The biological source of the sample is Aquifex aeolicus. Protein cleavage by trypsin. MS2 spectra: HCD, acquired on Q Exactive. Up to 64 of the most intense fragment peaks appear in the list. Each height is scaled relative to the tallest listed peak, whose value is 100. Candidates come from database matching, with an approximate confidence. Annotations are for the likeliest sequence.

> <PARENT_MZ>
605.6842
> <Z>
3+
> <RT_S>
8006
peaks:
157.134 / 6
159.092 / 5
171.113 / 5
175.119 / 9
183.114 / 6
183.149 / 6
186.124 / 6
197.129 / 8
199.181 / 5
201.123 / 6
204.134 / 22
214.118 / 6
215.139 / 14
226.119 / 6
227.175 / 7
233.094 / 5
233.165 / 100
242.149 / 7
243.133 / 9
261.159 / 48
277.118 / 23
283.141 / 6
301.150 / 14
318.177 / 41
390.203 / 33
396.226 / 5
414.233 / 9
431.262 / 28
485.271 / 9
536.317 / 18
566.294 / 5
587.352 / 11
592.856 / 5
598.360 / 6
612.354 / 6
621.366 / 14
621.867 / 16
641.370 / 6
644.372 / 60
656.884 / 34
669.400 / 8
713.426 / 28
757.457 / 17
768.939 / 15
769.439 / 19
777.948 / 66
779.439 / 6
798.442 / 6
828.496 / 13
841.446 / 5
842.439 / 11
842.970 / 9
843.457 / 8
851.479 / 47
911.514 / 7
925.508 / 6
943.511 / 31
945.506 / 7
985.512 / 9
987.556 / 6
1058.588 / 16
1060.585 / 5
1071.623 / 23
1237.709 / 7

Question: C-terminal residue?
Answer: K = lysine.

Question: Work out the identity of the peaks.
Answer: 204.134 y(2) +GK; 318.177 y(3) +N; 431.262 y(4) +I; 587.352 y(6) +GV; 644.372 y(7) +G; 757.457 y(8) +L; 828.496 y(9) +A; 1071.623 y(11) +KD; 536.317 y(11)(2+); 592.856 y(12)(2+) +I; 621.366 y(13)(2+) +G; 656.884 y(14)(2+) +A; 713.426 y(15)(2+) +L; 777.948 y(16)(2+) +E; 851.479 y(17)(2+) +F; 261.159 b(2) +IF; 390.203 b(3) +E; 987.556 b(9); 1058.588 b(10) +A; 186.124 y(2)-18; 301.150 y(3)-17; 414.233 y(4)-17; 925.508 y(10)-18; 612.354 y(13)-18(2+); 768.939 y(16)-18(2+); 769.439 y(16)-17(2+); 842.970 y(17)-17(2+); 485.271 b(4)-18; 233.165 a(2); 171.113 int GI; 214.118 int GGV; 215.139 int EL-28; 242.149 int LAG; 243.133 int EL; 277.118 int FE; 621.867 y(13)(2+) 13C

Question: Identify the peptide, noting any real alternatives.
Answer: IFELAGIKDALGGVINGK
Confidence in the match: 99%
Alternative assignments: none close

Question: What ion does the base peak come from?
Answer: m/z 233.165 is due to a(2), that is, the first 2 residues (IF), charge 1+, minus CO.

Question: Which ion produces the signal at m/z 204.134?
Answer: It is y(2) at m/z 204.134: the last 2 residues (GK), charge 1+.

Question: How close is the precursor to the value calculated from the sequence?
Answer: The theoretical m/z is 605.6840, which gives an error of +0.3 ppm.